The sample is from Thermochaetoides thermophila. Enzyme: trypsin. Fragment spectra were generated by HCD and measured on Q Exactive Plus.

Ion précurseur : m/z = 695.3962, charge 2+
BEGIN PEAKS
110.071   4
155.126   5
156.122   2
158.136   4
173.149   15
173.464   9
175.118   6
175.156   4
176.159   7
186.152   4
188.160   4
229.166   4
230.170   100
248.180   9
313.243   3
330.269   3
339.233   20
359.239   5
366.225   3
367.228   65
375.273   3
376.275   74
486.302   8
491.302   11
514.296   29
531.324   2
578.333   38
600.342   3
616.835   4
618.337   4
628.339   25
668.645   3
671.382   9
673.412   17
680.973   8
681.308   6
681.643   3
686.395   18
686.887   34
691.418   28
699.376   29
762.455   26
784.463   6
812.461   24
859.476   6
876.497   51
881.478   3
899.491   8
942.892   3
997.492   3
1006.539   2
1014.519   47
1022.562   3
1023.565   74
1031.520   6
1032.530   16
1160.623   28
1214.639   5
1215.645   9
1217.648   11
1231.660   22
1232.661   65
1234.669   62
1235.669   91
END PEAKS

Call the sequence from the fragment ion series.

Charge 2+ and m/z 695.3962 put the neutral mass of the precursor at 1388.778 Da.

y series, reading in from the C-terminus, initial value water plus a proton (19.018):
y1 376.275: +357.257 = K(+229.16)
y2 491.302: +115.027 = D
y3 578.333: +87.031 = S
y4 691.418: +113.085 = L/I
y5 762.455: +71.037 = A
y6 876.497: +114.042 = N
y7 1023.565: +147.068 = F
Final y -> MH+: 366.22 = H with the terminal +229.16

Here is the b series, read from the N-terminus and starting from a proton (1.007):
b1 367.228: +366.221 = H with the terminal +229.16
b2 514.296: +147.068 = F
b3 628.339: +114.043 = N
b4 699.376: +71.037 = A
b5 812.461: +113.085 = L/I
b6 899.491: +87.030 = S
b7 1014.519: +115.028 = D
From the final b ion to the whole peptide (MH+ minus water): 357.26 = K(+229.16)

Record: peptide [+229.1629]-HFNALSDK[+229.1629], matched; mass 1388.782 Da, calculated. The masses do not tell L from I, so that choice is not read from the ladders.

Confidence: secure, 99%
Assignments: cleaved tag 230.170, y1 376.275, y7 1023.565, b1 367.228, y6 876.497, b7 1014.519, y3 578.333, prec-17(2+) 686.887, b4 699.376, b2 514.296, y4 691.418, y5 762.455, b3 628.339, b5 812.461, a1 339.233, prec-18(2+) 686.395, y4-18 673.412, y2 491.302, a4 671.382, a2 486.302, b6 899.491, y6-17 859.476, a5 784.463, immonium H 110.071, a3 600.342, b6-18 881.478, b7-17 997.492, y7-17 1006.539